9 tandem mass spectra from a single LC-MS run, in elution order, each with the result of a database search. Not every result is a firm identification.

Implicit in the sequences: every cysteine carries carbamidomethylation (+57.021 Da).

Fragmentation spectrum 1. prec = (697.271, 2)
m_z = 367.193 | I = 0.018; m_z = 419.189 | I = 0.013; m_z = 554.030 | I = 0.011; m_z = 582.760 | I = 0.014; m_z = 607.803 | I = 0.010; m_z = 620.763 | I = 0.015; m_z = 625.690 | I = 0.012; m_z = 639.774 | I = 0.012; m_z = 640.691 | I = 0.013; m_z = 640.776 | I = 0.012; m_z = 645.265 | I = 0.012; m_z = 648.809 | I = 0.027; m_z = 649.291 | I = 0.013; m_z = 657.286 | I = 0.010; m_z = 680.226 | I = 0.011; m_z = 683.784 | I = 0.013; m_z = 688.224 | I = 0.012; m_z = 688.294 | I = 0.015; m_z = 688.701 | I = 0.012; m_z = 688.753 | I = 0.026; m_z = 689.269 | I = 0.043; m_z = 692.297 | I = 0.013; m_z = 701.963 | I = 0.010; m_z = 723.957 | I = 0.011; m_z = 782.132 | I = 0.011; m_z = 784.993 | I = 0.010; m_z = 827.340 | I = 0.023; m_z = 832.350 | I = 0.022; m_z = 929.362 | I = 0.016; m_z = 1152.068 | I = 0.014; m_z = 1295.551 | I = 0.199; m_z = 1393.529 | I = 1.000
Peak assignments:
y3	367.193
y7	827.340
b8-H3PO4	929.362
precursor-NH3^2	688.753
precursor	1393.529
Proposed sequence: RS[Phospho]NEETDDYGK, 0.45; else RSNEETDDY[Phospho]GK, 0.10

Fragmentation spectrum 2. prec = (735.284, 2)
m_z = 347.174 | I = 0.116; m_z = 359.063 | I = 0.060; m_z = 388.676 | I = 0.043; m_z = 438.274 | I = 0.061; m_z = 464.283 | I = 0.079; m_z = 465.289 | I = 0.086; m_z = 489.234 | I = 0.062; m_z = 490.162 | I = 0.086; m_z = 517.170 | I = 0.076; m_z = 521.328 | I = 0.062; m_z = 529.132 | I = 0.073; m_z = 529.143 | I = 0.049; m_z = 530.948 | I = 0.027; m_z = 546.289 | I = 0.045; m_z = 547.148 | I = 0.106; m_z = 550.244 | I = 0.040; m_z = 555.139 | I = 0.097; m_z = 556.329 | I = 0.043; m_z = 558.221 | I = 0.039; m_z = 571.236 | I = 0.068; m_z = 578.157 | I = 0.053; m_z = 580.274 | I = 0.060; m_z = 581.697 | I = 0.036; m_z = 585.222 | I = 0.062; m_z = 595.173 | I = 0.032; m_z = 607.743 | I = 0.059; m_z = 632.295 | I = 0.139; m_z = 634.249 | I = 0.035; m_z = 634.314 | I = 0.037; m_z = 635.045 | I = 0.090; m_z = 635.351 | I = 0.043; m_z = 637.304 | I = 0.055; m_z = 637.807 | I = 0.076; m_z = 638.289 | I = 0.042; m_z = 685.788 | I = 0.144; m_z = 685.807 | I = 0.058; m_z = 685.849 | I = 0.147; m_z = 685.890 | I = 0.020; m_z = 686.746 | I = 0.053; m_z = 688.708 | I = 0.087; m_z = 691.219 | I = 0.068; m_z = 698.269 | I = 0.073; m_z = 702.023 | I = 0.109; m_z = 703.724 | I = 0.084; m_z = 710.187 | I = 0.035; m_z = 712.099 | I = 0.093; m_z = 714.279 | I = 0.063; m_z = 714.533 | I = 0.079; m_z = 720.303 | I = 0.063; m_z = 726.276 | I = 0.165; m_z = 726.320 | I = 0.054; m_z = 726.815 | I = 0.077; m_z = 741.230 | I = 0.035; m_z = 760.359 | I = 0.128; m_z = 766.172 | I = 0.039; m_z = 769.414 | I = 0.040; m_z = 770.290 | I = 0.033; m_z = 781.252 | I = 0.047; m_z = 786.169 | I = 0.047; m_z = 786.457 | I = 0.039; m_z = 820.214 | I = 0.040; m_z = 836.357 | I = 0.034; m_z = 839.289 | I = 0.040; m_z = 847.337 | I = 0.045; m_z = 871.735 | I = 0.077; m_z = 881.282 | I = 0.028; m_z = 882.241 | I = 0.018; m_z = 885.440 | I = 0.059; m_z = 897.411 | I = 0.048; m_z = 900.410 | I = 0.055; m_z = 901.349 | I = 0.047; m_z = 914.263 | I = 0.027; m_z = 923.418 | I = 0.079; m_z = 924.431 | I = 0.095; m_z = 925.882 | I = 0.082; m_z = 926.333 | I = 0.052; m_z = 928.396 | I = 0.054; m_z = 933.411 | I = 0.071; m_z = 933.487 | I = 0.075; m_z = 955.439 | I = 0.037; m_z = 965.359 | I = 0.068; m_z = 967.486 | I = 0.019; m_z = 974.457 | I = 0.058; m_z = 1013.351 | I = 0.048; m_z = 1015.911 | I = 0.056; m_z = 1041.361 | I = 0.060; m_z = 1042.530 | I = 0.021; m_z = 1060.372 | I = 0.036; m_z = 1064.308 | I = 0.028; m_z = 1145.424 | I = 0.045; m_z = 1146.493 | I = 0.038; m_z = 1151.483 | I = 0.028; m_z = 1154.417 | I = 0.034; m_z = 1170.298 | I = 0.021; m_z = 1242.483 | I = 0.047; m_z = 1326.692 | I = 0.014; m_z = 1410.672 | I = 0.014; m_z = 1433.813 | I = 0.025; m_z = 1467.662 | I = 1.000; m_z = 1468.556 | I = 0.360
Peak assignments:
y3	347.174
y6	632.295
y7	760.359
y8	923.418
y10^2	634.249
b4	547.148
b4-H2O	529.132
precursor-H2O^2	726.276
Proposed sequence: SDTY[Phospho]YQSPTGDR, 0.60; else S[Phospho]DTYYQSPTGDR, 0.15; else SDT[Phospho]YYQSPTGDR, 0.10
Protein: Methyl-CpG-binding domain protein 1 (MBD1, Q9UIS9)
Species: Homo sapiens

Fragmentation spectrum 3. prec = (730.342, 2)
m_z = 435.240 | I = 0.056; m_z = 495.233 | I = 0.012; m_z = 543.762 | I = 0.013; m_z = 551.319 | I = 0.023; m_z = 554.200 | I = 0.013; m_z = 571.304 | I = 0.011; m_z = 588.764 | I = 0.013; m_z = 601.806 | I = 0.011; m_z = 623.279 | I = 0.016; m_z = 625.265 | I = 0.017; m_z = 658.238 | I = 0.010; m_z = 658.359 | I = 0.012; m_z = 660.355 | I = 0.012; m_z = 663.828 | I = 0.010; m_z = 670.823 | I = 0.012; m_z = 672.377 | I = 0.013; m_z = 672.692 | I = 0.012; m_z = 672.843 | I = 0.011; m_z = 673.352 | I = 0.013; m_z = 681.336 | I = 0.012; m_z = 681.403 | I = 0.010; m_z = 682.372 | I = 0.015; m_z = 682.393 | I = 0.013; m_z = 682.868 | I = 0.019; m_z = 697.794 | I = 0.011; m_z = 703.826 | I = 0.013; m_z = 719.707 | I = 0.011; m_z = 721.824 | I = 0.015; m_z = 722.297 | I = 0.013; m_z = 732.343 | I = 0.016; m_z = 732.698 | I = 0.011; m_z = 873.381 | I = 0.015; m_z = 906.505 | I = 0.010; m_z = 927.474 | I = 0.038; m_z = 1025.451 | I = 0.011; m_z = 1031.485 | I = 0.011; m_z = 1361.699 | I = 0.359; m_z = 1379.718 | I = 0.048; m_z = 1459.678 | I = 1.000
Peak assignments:
y3	435.240
y8^2	543.762
b8	1025.451
y9-H3PO4^2	551.319
b8-H3PO4	927.474
precursor-NH3^2	721.824
precursor	1459.678
Proposed sequence: MEITIRNS[Phospho]PYR, 0.75; else MEIT[Phospho]IRNSPYR, 0.15

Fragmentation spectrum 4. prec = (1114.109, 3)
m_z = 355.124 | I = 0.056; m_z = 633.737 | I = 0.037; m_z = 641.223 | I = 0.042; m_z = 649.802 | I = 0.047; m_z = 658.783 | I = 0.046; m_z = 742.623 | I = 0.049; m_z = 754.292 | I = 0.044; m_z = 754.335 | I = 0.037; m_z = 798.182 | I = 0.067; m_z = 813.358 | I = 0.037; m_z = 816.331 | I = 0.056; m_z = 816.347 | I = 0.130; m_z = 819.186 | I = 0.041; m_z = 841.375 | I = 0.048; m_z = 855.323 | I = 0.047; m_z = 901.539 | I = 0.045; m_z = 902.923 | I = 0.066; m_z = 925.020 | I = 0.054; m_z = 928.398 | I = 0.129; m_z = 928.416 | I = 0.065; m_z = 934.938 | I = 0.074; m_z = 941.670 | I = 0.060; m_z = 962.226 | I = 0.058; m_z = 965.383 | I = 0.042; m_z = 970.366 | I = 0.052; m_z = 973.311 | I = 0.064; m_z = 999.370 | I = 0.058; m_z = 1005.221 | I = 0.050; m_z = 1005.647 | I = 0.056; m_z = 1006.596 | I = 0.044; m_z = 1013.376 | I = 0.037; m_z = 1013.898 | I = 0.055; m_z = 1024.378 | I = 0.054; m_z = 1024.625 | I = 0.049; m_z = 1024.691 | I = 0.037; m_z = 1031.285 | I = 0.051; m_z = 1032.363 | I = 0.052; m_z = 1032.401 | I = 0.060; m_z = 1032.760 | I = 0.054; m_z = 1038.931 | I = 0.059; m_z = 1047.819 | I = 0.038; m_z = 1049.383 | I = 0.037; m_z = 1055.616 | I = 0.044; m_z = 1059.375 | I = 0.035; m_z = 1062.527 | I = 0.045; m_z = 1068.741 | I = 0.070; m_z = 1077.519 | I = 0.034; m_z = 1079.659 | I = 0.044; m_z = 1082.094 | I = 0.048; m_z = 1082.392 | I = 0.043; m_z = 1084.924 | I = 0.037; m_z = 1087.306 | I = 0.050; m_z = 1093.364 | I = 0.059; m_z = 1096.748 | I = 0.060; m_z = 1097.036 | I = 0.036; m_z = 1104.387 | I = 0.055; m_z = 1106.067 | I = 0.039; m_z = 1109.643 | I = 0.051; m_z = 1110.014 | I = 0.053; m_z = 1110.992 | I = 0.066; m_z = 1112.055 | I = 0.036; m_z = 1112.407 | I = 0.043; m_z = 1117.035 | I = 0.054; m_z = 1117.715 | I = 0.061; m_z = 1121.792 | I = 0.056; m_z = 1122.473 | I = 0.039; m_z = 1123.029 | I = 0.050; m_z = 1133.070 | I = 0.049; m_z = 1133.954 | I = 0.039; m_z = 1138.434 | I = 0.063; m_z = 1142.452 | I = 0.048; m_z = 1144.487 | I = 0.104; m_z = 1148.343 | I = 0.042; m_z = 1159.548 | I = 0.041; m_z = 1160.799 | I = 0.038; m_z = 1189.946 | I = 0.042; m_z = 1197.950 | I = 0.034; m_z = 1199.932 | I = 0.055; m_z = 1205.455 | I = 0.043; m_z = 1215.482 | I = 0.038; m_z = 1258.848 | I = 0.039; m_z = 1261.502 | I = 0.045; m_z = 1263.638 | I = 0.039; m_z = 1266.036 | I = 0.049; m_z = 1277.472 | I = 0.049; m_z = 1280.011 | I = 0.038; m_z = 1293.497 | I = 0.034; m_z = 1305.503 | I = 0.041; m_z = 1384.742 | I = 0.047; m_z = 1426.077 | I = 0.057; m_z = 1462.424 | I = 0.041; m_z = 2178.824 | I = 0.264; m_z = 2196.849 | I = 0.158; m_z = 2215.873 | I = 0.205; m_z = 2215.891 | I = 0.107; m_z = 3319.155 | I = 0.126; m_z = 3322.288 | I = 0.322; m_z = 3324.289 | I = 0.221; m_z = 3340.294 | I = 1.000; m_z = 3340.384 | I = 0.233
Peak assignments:
y6	754.335
y7	841.375
y8	928.398
y10	1144.487
y12^2	658.783
y14^2	816.347
b19	2196.849
b19-H2O	2178.824
precursor	3340.294
Proposed sequence: S[Phospho]PDLSNQNSDQANEEWETASESSDFTSER, 0.45; else SPDLS[Phospho]NQNSDQANEEWETASESSDFTSER, 0.10

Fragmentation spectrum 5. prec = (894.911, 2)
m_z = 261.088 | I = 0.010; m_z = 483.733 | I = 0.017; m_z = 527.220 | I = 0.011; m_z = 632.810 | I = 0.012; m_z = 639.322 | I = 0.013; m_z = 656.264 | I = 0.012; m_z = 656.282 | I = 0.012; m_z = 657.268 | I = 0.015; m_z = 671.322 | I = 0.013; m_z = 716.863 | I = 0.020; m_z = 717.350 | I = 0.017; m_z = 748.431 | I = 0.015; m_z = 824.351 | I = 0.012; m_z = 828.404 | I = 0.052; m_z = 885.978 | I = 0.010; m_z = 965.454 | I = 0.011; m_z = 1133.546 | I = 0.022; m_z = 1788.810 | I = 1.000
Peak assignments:
y6	828.404
y7	965.454
y9	1133.546
y12^2	716.863
b4	527.220
b5	656.264
b7	824.351
precursor	1788.810
Proposed sequence: LY[Phospho]GLEPAHPLLYS[Phospho]R, 0.60; else LY[Phospho]GLEPAHPLLY[Phospho]SR, 0.30
Protein: Probable fibrosin-1 (FBRS, Q9HAH7)
Species: Homo sapiens

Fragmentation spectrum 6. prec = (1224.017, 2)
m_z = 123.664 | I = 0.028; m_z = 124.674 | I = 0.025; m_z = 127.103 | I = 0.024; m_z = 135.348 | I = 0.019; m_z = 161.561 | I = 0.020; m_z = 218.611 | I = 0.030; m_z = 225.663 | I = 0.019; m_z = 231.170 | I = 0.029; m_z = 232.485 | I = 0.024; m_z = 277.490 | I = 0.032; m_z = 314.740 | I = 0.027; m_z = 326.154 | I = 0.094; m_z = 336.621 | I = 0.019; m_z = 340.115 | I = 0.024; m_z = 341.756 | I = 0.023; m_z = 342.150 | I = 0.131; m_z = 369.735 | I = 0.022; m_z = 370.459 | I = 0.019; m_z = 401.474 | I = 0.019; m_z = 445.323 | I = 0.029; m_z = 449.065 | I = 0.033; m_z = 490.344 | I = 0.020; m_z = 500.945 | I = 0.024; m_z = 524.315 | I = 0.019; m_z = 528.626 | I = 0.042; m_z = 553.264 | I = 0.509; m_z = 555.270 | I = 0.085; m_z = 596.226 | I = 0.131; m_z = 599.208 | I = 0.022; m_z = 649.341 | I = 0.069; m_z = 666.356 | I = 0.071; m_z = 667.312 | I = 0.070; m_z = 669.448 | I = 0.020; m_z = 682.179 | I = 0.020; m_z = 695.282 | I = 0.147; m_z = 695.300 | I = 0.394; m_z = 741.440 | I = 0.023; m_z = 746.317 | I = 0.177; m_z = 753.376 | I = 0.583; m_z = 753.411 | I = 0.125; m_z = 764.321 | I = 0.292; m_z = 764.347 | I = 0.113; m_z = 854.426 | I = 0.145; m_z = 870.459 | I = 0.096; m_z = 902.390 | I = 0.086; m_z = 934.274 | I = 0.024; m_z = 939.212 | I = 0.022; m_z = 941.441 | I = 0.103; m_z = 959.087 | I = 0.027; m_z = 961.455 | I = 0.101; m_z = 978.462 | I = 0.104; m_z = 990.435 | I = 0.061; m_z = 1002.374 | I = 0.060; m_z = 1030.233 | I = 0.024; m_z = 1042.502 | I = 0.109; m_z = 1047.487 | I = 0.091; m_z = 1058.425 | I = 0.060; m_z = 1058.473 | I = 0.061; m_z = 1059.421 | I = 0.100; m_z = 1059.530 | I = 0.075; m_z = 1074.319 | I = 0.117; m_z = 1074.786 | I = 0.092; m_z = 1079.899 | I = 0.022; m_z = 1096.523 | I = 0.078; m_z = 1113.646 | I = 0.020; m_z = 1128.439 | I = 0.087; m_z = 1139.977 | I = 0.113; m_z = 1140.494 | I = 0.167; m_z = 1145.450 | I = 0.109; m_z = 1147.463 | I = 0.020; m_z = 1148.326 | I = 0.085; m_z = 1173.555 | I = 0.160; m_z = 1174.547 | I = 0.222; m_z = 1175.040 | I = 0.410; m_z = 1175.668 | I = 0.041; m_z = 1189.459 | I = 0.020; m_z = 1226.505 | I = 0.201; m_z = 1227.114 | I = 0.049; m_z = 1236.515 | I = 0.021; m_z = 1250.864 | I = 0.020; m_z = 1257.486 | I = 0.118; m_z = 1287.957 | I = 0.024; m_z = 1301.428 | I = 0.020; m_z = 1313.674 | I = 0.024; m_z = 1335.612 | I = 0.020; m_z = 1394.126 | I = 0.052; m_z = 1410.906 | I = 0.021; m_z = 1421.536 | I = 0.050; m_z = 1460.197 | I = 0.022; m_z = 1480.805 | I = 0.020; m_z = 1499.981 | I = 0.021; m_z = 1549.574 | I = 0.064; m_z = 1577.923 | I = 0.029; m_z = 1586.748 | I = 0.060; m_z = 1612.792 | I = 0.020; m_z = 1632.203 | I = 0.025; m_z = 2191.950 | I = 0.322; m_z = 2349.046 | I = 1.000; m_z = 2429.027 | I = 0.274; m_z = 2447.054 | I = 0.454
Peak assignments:
y4	553.264
y5	666.356
y6	753.376
y7	854.426
y8	941.441
y9	1042.502
y10	1173.555
y17^2	990.435
y19	2191.950
y20^2	1139.977
b6	596.226
b7	695.300
b10	1058.425
b11	1145.450
b8-H3PO4	764.321
b11-H3PO4	1047.487
b11-NH3	1128.439
b12-NH3	1257.486
precursor-H3PO4^2	1175.040
Proposed sequence: [Gln->pyro-Glu]-QGSPDQVS[Phospho]PVSEMTSTSLYQDK, 0.95
Chemical formula: C99H156N25O43PS
Bonds covered: 14 of 21
Protein: Microtubule-associated protein 1B (MAP1B, P46821)
Species: Homo sapiens

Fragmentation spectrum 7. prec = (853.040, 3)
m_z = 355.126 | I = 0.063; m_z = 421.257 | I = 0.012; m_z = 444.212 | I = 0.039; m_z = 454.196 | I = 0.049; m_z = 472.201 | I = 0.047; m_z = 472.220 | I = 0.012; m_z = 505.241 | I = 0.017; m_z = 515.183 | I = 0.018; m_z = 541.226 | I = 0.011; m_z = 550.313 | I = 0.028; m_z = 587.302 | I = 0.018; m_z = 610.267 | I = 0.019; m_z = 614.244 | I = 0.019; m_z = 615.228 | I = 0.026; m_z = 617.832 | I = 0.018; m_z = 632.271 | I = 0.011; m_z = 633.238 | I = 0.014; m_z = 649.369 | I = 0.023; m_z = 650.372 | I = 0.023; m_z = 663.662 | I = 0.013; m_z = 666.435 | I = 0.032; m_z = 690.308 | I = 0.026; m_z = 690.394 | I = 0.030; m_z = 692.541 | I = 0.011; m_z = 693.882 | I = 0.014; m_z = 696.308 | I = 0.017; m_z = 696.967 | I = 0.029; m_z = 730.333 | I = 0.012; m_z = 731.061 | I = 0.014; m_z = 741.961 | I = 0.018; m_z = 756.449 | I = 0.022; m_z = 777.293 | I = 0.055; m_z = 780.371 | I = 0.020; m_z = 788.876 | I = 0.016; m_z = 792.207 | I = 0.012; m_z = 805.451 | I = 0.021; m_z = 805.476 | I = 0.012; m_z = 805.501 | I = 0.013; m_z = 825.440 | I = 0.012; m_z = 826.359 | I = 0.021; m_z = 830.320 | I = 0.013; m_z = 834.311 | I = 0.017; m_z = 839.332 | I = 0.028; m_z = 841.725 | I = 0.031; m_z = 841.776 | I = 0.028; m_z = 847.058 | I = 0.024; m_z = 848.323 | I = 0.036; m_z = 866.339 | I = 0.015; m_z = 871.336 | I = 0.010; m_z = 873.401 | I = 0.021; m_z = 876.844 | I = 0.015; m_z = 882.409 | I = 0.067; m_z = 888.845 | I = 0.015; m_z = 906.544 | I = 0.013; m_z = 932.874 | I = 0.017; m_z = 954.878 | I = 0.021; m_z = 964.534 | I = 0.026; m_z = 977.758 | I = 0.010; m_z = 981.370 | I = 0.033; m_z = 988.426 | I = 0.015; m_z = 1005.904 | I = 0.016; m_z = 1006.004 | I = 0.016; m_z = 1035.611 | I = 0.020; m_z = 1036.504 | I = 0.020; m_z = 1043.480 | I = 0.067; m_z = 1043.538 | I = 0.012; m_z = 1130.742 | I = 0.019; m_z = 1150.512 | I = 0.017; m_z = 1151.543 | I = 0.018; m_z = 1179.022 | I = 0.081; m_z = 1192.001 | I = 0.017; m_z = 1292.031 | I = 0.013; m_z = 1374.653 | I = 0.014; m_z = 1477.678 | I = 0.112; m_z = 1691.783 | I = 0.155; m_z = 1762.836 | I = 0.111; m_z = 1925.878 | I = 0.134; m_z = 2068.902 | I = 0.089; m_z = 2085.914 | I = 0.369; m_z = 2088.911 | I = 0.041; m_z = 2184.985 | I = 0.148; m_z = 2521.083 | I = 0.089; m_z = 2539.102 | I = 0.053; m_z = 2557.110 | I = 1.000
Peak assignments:
y3	421.257
y5	649.369
y7	805.451
y11^2	617.832
y12	1477.678
y13^2	788.876
y14	1691.783
y15	1762.836
y16	1925.878
y17	2085.914
y18	2184.985
y19^2	1150.512
y20^2	1179.022
b5	472.201
b8	866.339
b9	981.370
b15^2	876.844
b17^2	954.878
b21^2	1192.001
y12-H2O^2	730.333
y13-NH3^2	780.371
y15-NH3^2	873.401
y17-NH3	2068.902
b4-H2O	355.126
b5-H2O	454.196
b7-H2O	777.293
b8-H2O	848.323
a5	444.212
precursor	2557.110
Proposed sequence: EAGDVCYADVY[Phospho]RDGTGVVEFVR, 0.99
Chemical formula: C107H162N29O40PS
Bonds covered: 14 of 21
Protein: Serine/arginine-rich splicing factor 1 (SRSF1, Q07955)
Species: Homo sapiens

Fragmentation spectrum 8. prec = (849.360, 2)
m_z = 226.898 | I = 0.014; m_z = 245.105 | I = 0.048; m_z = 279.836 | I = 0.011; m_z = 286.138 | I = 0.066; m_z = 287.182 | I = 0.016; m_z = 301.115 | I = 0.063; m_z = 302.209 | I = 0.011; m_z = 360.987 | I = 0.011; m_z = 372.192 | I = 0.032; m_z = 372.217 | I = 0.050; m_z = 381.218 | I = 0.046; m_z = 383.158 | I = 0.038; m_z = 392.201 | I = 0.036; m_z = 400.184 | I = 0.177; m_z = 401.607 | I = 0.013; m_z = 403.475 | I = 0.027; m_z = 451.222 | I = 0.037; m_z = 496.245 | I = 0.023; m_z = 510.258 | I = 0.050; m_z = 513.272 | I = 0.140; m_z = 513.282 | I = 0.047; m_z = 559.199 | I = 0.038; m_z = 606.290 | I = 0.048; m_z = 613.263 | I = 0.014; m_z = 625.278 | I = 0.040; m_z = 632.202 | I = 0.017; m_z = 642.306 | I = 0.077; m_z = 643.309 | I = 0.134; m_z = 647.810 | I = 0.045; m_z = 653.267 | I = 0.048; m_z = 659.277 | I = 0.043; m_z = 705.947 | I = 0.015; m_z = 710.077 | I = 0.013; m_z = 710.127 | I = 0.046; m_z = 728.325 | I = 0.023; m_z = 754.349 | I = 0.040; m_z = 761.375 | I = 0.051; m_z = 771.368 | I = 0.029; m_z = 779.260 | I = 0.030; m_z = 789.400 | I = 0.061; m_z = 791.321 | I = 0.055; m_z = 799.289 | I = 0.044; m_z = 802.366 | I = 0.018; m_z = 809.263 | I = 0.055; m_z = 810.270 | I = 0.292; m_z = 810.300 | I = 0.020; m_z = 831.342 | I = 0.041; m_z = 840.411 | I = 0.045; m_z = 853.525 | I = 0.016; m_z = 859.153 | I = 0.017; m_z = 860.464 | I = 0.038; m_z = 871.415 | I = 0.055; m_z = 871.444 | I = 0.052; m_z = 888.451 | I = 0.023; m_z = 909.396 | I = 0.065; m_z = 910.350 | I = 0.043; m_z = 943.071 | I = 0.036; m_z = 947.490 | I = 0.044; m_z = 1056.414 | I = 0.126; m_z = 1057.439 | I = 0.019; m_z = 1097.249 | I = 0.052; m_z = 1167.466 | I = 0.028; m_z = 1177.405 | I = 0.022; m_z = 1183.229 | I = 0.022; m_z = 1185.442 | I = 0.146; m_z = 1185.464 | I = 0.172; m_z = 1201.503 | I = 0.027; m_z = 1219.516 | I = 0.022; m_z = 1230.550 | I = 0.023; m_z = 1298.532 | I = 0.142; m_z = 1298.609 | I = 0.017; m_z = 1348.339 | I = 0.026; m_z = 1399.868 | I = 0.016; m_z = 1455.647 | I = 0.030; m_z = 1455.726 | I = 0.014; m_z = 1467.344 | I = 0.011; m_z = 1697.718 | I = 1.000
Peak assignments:
y6	810.270
y8	1056.414
y9	1185.464
y10	1298.532
b3	301.115
b4	400.184
b5	513.272
b6	642.306
b8	888.451
y9-H2O	1167.466
b4-NH3	383.158
b5-NH3	496.245
b6-NH3	625.278
b7-H2O	771.368
b8-NH3	871.415
b10-NH3	1201.503
precursor	1697.718
internal EGV	286.138
Proposed sequence: NEGVIEFVSY[Phospho]SDMK, 0.90
Chemical formula: C71H109N16O28PS
Bonds covered: 5 of 13
Protein: Serine/arginine-rich splicing factor 4 (SRSF4, Q08170)
Species: Homo sapiens

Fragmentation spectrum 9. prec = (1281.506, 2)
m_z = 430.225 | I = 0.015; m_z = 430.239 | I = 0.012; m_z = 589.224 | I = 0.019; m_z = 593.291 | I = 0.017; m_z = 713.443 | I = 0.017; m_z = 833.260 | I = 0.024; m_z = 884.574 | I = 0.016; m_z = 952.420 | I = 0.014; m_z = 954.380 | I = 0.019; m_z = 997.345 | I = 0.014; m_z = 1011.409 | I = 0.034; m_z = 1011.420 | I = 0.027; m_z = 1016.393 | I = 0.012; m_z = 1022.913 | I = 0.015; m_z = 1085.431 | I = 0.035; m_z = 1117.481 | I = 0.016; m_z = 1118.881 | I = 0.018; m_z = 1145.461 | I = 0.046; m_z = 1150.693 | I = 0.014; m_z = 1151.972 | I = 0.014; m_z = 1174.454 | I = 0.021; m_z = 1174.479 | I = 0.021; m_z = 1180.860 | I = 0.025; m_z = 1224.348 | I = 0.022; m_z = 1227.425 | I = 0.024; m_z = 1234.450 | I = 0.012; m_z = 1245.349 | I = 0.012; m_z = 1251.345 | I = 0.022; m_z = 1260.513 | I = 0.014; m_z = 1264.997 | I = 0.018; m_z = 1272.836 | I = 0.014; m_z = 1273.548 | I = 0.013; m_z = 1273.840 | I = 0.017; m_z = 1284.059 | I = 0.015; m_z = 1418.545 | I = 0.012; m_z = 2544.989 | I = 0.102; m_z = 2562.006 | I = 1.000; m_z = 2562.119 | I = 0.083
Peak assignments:
y4	430.225
y5	593.291
y8	954.380
y9	1011.409
y10	1174.479
y17^2	1022.913
y19^2	1151.972
b5	589.224
b9	1145.461
precursor	2562.006
Proposed sequence: CVEEAY[Phospho]SLLNEYGDDMYGPEK, 0.80; else CVEEAYS[Phospho]LLNEYGDDMYGPEK, 0.10
Protein: THUMP domain-containing protein 1 (THUMPD1, Q9NXG2)
Species: Homo sapiens

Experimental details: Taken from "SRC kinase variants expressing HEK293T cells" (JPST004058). Sample organism: Homo sapiens. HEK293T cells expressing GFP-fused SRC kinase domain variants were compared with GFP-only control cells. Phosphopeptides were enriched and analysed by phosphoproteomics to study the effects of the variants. Experimental condition: strain: HEK293T; material: cell lysate; extract: TiO2 phosphopeptide enrichment. Peptides were generated by digestion with trypsin.